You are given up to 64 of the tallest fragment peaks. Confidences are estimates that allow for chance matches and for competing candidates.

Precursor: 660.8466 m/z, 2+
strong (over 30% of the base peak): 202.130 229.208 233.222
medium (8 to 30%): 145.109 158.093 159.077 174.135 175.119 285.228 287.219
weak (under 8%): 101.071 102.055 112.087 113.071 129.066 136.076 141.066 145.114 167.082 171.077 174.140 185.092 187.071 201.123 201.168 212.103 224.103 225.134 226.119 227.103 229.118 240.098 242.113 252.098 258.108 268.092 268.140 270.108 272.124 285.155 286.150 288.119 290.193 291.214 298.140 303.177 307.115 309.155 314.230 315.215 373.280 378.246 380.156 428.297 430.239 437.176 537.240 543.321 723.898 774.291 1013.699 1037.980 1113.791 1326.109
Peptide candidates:
- [iTRAQ4plex]-GIIDSTTGEQR, probability 0.70
Peak annotations: 175.119 y1 | 303.177 y2 | 202.130 b1 | 315.215 b2 | 428.297 b3 | 543.321 b4 | 158.093 y1-NH3 | 286.150 y2-NH3 | 174.135 a1 | 287.219 a2 | 270.108 internal TGE-H2O | 288.119 internal TGE | 101.071 immonium Q | 102.055 immonium E | 112.087 immonium R-NH3 | 145.109 tag ion

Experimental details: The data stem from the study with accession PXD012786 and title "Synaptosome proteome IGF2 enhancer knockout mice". Material from Mus musculus was analysed. Peptides were produced with trypsin as the protease. Note that the instrument was Q Exactive.